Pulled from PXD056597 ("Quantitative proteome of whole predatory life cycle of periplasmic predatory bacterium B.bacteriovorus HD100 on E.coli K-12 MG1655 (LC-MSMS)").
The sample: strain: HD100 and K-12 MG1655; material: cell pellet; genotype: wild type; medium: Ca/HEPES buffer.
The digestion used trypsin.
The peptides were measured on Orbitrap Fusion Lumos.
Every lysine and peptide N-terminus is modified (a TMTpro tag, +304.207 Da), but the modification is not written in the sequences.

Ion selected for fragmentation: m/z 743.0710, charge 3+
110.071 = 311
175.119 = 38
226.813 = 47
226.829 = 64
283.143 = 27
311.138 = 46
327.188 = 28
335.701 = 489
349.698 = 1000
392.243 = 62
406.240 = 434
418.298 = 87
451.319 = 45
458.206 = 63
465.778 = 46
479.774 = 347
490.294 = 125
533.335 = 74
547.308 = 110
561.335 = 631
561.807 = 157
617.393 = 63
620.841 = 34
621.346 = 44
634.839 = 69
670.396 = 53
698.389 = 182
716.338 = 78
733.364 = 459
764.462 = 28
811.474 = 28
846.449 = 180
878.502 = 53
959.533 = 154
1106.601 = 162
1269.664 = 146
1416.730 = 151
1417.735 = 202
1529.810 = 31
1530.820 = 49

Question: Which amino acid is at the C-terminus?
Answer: Arginine, written R.

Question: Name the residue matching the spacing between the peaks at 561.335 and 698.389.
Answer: The separation is 137.054, consistent with histidine (H) at residue mass 137.059.

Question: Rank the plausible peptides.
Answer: ANAHIFYFLLPTMQTR
Confidence in the match: near certain
Not ruled out: nothing close

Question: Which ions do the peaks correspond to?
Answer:
mz,ion
175.119,y1
733.364,y6
846.449,y7
959.533,y8
1106.601,y9
1269.664,y10
1416.730,y11
1529.810,y12
490.294,b2
561.335,b3
698.389,b4
349.698,b4 2+
811.474,b5
406.240,b5 2+
479.774,b6 2+
634.839,b8 2+
716.338,y6-NH3
533.335,a3
670.396,a4
283.143,internal FY-CO
311.138,internal FY
458.206,internal FYF
110.071,imm. H
1417.735,y11 M+1
1530.820,y12 M+1

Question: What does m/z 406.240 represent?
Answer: At m/z 406.240 the ion is b5 2+, which denotes the first 5 residues (ANAHI), charge 2+.

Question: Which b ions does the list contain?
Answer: b2, b3, b4, b5, b6 and b8.

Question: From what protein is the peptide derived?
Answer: Lipopolysaccharide biosynthesis protein (rffA, Q6MLY2), residues 288 to 303.

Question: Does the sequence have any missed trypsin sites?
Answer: None.